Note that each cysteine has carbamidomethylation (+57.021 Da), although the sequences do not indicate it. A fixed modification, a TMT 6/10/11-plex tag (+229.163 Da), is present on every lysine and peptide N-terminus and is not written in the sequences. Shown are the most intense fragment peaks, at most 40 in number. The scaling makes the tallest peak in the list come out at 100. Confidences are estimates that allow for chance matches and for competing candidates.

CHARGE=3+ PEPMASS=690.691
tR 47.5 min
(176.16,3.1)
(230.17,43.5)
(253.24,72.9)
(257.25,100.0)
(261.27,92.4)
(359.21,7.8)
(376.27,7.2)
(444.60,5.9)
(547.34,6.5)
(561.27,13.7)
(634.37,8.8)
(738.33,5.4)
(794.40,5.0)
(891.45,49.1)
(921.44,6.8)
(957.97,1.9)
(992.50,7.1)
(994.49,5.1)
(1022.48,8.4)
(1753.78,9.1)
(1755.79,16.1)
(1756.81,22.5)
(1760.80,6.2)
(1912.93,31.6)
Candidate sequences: {"ESDCKTPCSGNK": "near certain"}
Mods: only the fixed ones
Elemental formula: C76[13C]12H147N20[15N]3O29S2
Calculated mass: 2069.0490 Da
Explained intensity: 28%
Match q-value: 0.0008
Neutral mass: 2069.051 Da
Order taken from the database: S2-D3, C4-K5, G10-N11
What each peak is: 230.17 intact tag; 359.21 b1; 376.27 y1; 547.34 y3; 561.27 b3; 634.37 y4; 794.40 y5; 891.45 y6; 992.50 y7

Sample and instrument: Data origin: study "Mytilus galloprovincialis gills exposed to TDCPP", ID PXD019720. This one is from Mytilus galloprovincialis. Proteolytic enzyme: trypsin. Source instrument: LTQ Orbitrap Elite.